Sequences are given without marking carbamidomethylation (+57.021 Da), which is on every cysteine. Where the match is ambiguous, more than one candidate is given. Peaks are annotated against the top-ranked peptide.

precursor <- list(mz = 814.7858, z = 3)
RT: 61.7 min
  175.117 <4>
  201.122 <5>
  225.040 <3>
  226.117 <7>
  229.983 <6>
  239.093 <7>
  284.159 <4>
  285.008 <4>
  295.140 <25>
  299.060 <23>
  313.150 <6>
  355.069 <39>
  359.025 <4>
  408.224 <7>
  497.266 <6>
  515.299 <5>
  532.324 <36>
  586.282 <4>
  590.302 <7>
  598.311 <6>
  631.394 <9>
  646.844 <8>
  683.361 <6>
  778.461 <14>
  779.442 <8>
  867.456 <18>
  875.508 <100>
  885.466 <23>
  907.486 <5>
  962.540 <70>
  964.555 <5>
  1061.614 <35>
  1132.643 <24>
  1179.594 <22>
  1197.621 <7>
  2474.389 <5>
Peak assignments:
  175.117 y1 +R
  532.324 y4 +PLF
  631.394 y5 +V
  778.461 y6 +F
  875.508 y7 +P
  962.540 y8 +S
  1061.614 y9 +V
  1132.643 y10 +A
  779.442 y15²⁺
  598.311 b7
  885.466 b10 +SSL
  1197.621 b14
  515.299 y4-NH3
  226.117 b3-H2O
  867.456 b10-H2O
  1179.594 b14-H2O
  201.122 SL internal
  284.159 SPV internal
  313.150 GASP internal
Possible peptides:
- VSGASPVSSLPGASLAVSPFVPLFR: 90%
Mods: none
Calculated monoisotopic mass: 2441.3318 Da
Bonds covered: 11 of 24
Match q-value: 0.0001
Protein: Bromodomain-containing protein (TGGT1_263580, A0A125YZ61)
Organism: Toxoplasma gondii

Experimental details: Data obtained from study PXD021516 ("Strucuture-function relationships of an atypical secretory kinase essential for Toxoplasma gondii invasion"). Taxonomy: Toxoplasma gondii GT1. RON4 immunoprecipitate run into SDS-PAGE gel, in-gel trypsin digestion, nanoLC (Easy nLC 1000, C18) on Q Exactive Plus Orbitrap. Proteolytic enzyme: trypsin. Instrument of acquisition: Q Exactive Plus.